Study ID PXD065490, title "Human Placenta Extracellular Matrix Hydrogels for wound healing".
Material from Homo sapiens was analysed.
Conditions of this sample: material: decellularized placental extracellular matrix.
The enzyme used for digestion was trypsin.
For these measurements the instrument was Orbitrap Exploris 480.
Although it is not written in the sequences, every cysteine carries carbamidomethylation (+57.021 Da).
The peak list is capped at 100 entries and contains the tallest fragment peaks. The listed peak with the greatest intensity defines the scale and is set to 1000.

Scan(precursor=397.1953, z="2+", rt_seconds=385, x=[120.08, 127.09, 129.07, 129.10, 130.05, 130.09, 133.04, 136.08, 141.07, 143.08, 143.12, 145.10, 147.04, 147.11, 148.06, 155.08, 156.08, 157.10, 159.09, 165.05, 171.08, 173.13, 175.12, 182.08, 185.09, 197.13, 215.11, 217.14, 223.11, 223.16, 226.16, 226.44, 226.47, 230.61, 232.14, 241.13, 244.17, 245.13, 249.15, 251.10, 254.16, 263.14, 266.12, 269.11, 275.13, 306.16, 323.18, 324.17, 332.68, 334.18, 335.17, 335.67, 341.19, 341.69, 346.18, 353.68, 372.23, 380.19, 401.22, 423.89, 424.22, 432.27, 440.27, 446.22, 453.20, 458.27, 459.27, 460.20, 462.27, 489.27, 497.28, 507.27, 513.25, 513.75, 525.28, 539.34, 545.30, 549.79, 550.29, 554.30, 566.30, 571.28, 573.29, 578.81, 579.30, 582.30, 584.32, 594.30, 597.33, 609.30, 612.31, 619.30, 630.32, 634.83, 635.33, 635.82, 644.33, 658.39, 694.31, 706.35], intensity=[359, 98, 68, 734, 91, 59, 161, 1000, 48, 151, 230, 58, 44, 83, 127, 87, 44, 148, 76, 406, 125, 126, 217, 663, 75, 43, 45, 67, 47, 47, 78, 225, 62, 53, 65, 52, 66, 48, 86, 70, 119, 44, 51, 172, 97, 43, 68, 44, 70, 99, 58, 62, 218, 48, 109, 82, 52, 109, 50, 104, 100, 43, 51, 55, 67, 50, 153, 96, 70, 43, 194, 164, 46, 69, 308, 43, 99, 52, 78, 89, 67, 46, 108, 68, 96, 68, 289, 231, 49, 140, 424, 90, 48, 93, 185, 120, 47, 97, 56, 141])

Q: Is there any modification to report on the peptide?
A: No, none to report.

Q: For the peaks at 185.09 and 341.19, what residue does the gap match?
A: The spacing of 156.10 matches arginine (R), whose residue mass is 156.10.

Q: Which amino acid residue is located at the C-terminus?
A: Tyrosine (Y).

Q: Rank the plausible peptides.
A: SPRPSSY
Estimated confidence: probable, 90%
Could also be: none in contention

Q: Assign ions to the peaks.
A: immonium Y (136.08); a2 (157.10); y1 (182.08); b2 (185.09); y2-H2O (251.10); b5 2+ (263.14); y2 (269.11); b3-H2O (323.18); b3 (341.19); y6 2+ (353.68); y4 (453.20); a5 (497.28); b5-H2O (507.27); b5 (525.28); a6 (584.32); b6-H2O (594.30); y5 (609.30); b6 (612.31); y6 (706.35)

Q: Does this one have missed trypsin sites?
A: The peptide contains none.

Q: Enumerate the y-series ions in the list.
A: y1, y2, y4, y5 and y6.